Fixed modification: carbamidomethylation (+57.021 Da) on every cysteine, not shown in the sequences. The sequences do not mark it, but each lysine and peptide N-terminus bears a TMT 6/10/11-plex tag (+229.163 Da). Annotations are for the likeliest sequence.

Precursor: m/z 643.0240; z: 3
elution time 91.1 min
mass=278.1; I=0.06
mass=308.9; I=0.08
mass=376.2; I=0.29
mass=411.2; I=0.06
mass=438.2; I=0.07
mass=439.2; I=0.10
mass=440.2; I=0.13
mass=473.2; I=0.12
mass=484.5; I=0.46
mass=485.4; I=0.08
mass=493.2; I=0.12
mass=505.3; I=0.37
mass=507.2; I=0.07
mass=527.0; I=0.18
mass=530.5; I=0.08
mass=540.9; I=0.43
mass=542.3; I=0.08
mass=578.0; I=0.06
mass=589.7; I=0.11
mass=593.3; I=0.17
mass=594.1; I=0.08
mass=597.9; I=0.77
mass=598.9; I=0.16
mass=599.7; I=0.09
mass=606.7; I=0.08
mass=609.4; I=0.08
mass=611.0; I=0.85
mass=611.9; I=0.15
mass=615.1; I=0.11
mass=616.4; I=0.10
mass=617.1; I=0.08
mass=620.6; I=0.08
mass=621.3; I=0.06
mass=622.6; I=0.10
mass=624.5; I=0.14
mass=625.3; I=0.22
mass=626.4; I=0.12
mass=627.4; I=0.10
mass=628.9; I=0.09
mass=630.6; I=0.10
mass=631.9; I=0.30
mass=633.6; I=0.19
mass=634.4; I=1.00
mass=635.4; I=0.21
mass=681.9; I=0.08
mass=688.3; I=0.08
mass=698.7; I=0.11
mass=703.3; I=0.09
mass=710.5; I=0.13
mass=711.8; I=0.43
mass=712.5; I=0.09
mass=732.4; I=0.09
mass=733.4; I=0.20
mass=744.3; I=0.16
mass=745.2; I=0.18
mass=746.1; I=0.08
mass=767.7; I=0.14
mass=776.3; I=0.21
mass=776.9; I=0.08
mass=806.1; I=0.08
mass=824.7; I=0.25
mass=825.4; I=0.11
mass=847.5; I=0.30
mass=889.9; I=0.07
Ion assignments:
| m/z | ion |
|---|---|
| 376.2 | y1 +K |
| 505.3 | y2 +E |
| 634.4 | y3 +E |
| 733.4 | y4 +V |
| 847.5 | y5 +N |
| 710.5 | b4 |
| 484.5 | b6++ +EQ |
| 540.9 | b7++ +I |
| 597.9 | b8++ +N |
| 711.8 | b10++ +VE |
| 609.4 | b3 or y8++ |
| 635.4 | y3 isotope |
Candidates, best first:
* EHLTEQINVEEK: confident
Modified residues: only the fixed ones
Formula: C78[13C]8H141N19[15N]2O28
Calculated mass: 1926.0464 Da
Precursor error: +2.0 ppm
Intensity explained: 41%
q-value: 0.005
Protein: PHD finger protein 3 (PHF3, Q92576)
Residues: 1689-1700
Protein's organism: Homo sapiens
Precursor neutral mass: 1926.050 Da

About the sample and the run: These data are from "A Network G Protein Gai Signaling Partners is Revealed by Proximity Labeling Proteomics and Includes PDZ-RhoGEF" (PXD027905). Origin (species): Homo sapiens. Protein cleavage by trypsin. Instrument: Orbitrap Fusion; fragmentation: CID. Low-resolution MS/MS; allow 0.5 m/z on fragment masses.